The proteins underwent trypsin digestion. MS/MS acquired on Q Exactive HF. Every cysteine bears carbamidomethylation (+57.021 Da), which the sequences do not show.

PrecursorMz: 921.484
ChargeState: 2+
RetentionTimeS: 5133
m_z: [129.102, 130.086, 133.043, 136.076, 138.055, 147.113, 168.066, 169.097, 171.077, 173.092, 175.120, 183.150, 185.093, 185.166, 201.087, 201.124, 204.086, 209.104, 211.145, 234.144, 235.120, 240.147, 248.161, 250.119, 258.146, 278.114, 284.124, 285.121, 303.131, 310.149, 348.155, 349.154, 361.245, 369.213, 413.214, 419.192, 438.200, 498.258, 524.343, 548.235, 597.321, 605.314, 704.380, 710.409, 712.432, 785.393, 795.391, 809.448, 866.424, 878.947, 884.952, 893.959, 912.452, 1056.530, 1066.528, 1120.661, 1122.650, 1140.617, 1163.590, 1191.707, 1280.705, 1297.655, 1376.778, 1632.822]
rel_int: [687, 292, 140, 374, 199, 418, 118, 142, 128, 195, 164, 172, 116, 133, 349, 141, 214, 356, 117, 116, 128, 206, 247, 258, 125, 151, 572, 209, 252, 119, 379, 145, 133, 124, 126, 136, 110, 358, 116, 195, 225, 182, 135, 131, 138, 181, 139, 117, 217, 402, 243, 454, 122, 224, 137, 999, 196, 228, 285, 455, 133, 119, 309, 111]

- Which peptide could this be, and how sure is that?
  STNYGQAPLSLLVSYTK
Certainty: firm

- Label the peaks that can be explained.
  129.102,y1-H2O
130.086,y1-NH3
136.076,Imm-Y
147.113,y1
171.077,b2-H2O
248.161,y2
285.121,b3-H2O
303.131,b3
349.154,internal-YGQ
369.213,internal-APLS
498.258,y4
524.343,internal-PLSLL
597.321,y5
710.409,y6
1120.661,y10
1191.707,y11
1376.778,y13

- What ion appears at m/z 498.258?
  m/z 498.258 represents y4, namely the last 4 residues (SYTK), charge 1+.

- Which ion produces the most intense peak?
  m/z 1120.661 is due to y10, that is, the last 10 residues (PLSLLVSYTK), charge 1+.

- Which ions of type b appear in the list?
  b3.